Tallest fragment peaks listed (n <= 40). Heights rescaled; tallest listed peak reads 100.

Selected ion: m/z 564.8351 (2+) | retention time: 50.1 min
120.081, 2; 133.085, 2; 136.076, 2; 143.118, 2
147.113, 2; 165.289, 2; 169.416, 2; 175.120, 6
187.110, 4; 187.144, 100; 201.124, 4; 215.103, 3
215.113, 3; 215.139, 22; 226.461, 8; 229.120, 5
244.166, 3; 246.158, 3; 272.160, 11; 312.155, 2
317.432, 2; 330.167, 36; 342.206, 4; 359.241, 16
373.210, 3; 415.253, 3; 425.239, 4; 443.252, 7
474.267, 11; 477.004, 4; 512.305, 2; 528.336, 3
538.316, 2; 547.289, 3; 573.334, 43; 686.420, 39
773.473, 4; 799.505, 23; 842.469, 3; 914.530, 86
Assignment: TLDLLVDLAR
Reliability: very strong
Modifications: none | Formula: C50H89N13O16 | Error: +0.6 ppm | Backbone bonds with an ion: 8 of 9 | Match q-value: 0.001 | Precursor neutral mass: 1127.656 Da | Residues whose order the peaks leave open: T1-L2
Assigned peaks:
ion	m/z
a2	187.144
y8	914.530
y5	573.334
y6	686.420
b3	330.167
y7	799.505
b2	215.139
y3	359.241
y4	474.267
b4	443.252
y1	175.120
internal LD	229.120
internal LD-CO	201.124
b4-H2O	425.239
internal LDL	342.206
internal VD	215.103
y2	246.158
a4	415.253
b3-H2O	312.155

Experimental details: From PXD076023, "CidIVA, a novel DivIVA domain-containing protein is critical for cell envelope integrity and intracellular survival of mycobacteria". FLAG immunoprecipitation from cell lysates; reduction with TCEP, alkylation with iodoacetamide, trypsin digestion 16 h at 37 °C, C18 cleanup; LC-MS/MS on Orbitrap, Proteome Discoverer results. Conditions of this sample: organism: Mycobacterium smegmatis; material: cell lysate immunoprecipitate; treatment: anti-FLAG pull-down; time: 12 h growth. Protease: trypsin. The measurements used orbitrap as the mass spectrometer and HCD for fragmentation.